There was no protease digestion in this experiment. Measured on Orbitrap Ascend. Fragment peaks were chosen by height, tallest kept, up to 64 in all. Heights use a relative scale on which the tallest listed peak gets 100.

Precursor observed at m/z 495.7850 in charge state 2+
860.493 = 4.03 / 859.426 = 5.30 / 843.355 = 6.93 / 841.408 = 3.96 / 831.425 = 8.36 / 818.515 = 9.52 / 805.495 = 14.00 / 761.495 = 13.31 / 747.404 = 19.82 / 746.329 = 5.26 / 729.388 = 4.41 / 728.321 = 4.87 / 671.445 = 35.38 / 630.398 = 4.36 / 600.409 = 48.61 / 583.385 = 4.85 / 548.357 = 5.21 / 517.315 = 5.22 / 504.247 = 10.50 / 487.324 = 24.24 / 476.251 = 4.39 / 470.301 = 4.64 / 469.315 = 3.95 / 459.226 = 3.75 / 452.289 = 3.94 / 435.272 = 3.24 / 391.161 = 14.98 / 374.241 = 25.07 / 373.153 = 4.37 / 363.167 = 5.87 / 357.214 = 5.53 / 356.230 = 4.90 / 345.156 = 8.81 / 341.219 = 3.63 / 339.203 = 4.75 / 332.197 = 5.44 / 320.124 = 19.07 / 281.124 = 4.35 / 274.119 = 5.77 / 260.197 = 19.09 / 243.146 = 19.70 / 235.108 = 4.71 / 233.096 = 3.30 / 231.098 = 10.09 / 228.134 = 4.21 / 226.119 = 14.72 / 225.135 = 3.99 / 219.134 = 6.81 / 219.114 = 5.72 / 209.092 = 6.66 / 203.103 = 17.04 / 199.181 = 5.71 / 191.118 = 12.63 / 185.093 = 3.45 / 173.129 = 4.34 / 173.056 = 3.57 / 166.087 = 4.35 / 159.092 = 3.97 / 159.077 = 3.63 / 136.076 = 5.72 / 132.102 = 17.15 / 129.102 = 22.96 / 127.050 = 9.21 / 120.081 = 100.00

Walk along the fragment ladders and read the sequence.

The 2+ precursor ion, m/z 495.7850, has neutral mass 989.555 Da.

y fragments, read from the C-terminus, starting with one water and one proton (19.018):
y1 132.102: +113.084 = L/I
y2 260.197: +128.095 = K
y3 374.241: +114.044 = N
y4 487.324: +113.083 = L/I
y5 600.409: +113.085 = L/I
y6 671.445: +71.036 = A
y7 818.515: +147.070 = F
From the last y ion to the whole peptide (MH+): 172.05 = a mass that would fit D + G

b-ion series, N-terminus onward, starting at 1.007 (a proton):
b2 173.056: +172.049 = a mass that would fit D + G
b3 320.124: +147.068 = F
b4 391.161: +71.037 = A
b5 504.247: +113.086 = L/I

The steps fix (172.049 Da)FALLNKL, where a mass stands for residues that they leave open. Mass does not tell L from I, so L stands for either.

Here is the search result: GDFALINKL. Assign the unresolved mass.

172.049 = GD (calculated 172.048)
Calculated mass 989.555 Da; observed 989.555 Da.

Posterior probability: 99%
Identified fragments: 120.081 = F immonium | 132.102 = y(1) | 173.056 = b(2) | 191.118 = internal FA-CO | 219.114 = internal FA | 228.134 = internal IN | 243.146 = internal NK | 260.197 = y(2) | 320.124 = b(3) | 332.197 = internal FAL | 341.219 = internal LIN | 356.230 = y(3)-H2O | 357.214 = y(3)-NH3 | 363.167 = a(4) | 373.153 = b(4)-H2O | 374.241 = y(3) | 391.161 = b(4) | 469.315 = y(4)-H2O | 470.301 = y(4)-NH3 | 476.251 = a(5) | 487.324 = y(4) | 504.247 = b(5) | 583.385 = y(5)-NH3 | 600.409 = y(5) | 671.445 = y(6) | 818.515 = y(7)